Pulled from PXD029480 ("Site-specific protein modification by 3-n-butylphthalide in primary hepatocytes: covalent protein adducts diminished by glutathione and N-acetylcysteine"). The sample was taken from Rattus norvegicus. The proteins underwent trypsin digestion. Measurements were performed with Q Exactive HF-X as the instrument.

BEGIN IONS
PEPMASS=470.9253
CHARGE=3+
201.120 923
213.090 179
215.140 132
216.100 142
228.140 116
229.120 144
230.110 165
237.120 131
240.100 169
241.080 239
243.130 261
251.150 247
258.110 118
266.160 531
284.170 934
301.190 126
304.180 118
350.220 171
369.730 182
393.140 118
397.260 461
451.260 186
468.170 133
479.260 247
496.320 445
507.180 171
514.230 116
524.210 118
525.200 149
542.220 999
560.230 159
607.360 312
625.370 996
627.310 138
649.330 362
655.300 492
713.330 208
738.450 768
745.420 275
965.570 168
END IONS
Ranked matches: {"QESTGGIIEVLHK": "secure, 99%"}
Calculated monoisotopic mass: 1409.7514 Da
Cleavages seen: 8 of 12
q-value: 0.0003
Source protein: Peroxisomal multifunctional enzyme type 2 (Hsd17b4, P97852)
Protein positions: 289-301
Cleavage: one end was not made by the enzyme
Residues whose order the peaks leave open: Q1-E2, S3-T4, H12-K13
Assigned peaks: [(284.17, "y2"), (397.26, "y3"), (496.32, "y4"), (625.37, "y5"), (738.45, "y6"), (369.73, "y6(2+)"), (965.57, "y9"), (258.11, "b2"), (560.23, "b6"), (266.16, "y2-18"), (607.36, "y5-18"), (304.18, "y5-18(2+)"), (240.10, "b2-18"), (241.08, "b2-17"), (542.22, "b6-18"), (655.30, "b7-18"), (230.11, "a2"), (229.12, "EV internal"), (251.15, "LH internal"), (350.22, "VLH internal"), (479.26, "EVLH internal")]